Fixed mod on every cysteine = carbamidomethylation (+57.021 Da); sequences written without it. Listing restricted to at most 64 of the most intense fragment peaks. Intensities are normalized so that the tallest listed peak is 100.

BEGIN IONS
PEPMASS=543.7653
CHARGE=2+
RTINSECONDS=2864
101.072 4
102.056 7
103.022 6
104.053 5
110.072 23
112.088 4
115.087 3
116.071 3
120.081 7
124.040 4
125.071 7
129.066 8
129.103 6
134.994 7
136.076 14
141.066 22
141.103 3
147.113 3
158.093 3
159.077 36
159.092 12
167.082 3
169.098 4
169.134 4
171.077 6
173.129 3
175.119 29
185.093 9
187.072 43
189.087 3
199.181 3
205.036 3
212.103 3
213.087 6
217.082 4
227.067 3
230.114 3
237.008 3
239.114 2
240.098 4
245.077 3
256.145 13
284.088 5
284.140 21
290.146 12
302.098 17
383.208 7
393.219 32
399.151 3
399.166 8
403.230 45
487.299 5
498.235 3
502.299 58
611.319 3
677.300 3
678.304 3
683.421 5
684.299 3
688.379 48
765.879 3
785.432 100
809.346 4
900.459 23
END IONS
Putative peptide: GEDPWVLDR
Confidence: high
Mods: none; Formula: C48H71N13O16; Error: +1.7 ppm; Cleavages seen: 7 of 8; Observed mass: 1085.516 Da; Order not fixed by the main ion series: G1-E2
Interpreted peaks: 785.432 y(6), 502.299 y(4), 688.379 y(5), 403.230 y(3), 187.072 b(2), 159.077 a(2), 393.219 y(6)++, 175.119 y(1), 900.459 y(7), 284.140 internal PW, 302.098 b(3), 256.145 internal PW-CO, 290.146 y(2), 159.092 imm. W, 185.093 internal DP-CO, 399.166 internal DPW, 383.208 internal PWV, 102.056 imm. E, 213.087 internal DP, 284.088 b(3)-H2O, 217.082 internal ED-CO, 112.088 imm. R-NH3, 245.077 internal ED, 158.093 y(1)-NH3, 684.299 b(6), 227.067 internal ED-H2O, 399.151 b(4), 611.319 internal PWVLD, 498.235 internal DPWV

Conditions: The biological material was derived from Homo sapiens. The sample: strain: U2OS; material: cells; method: Q Exactive HF. The digesting enzyme was trypsin. Fragmentation technique: HCD.